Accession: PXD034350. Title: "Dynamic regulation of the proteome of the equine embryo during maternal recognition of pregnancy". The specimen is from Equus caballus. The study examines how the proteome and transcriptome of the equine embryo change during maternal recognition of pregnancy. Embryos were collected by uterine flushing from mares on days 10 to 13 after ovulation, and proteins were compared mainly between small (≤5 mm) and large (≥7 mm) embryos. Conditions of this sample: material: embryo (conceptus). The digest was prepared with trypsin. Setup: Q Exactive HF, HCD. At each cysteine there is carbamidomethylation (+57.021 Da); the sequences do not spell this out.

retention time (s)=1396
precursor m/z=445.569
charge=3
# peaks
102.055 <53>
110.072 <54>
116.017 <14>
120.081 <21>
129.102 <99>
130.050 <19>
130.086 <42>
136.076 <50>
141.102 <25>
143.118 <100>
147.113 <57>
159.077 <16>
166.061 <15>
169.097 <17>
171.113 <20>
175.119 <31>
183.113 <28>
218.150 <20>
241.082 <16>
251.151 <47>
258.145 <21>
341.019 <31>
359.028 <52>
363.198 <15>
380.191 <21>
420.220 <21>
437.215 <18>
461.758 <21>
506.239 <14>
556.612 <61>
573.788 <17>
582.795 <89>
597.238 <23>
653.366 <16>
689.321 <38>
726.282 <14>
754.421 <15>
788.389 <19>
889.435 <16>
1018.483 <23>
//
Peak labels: 147.113 [y1]; 582.795 [y11++]; 171.113 [b2]; 129.102 [y1-H2O]; 130.086 [y1-NH3]; 258.145 [y2-H2O]; 573.788 [y11-H2O++]; 143.118 [a2]; 102.055 [imm. E]
Proposed peptide: AVGSSSRVDVTEK [60%]